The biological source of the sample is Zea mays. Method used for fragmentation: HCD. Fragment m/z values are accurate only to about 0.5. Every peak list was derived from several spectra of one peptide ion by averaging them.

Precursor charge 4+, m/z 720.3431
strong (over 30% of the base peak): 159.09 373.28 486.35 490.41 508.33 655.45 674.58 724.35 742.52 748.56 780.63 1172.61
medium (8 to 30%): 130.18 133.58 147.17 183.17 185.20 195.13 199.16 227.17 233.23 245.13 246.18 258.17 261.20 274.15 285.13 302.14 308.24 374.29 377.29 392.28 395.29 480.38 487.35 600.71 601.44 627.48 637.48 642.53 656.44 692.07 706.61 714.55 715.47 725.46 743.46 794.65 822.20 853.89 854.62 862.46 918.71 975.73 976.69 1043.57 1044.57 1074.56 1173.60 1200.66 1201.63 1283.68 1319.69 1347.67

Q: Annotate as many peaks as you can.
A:
mz,ion
147.17,y1 +K
373.28,y3 +PE
486.35,y4 +L
601.44,y5 +D
748.56,y6 +F
862.46,y7 +N
1200.66,y11
1347.67,y12 +M(ox)
674.58,y12^2+
780.63,y14^2+ +LV
853.89,y15^2+ +F
918.71,y16^2+ +E
195.13,b2 +HG
308.24,b3 +L
395.29,b4 +S
508.33,b5 +I
655.45,b6 +F
742.52,b7 +S
1043.57,b9 +WD
1172.61,b10 +E
1319.69,b11 +F
130.18,y1-NH3
258.17,y2-H2O
377.29,b4-H2O
490.41,b5-H2O
637.48,b6-H2O
480.38,a5
159.09,imm. W
374.29,y3 iso1
487.35,y4 iso1
656.44,b6 iso1
743.46,b7 iso1
1044.57,b9 iso1
1173.60,b10 iso1
1201.63,y11 iso1

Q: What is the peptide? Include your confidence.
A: HGLSIFSWDEFLVM(ox)GGSHNFDLPEK
How sure: 99%
Other contenders: none found

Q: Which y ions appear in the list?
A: y1, y3, y4, y5, y6, y7, y11, y12, y14, y15 and y16.

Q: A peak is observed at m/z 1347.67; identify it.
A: That's y12 at m/z 1347.67, in other words the last 12 residues (MGGSHNFDLPEK), charge 1+.

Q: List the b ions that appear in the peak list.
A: b2, b3, b4, b5, b6, b7, b9, b10 and b11.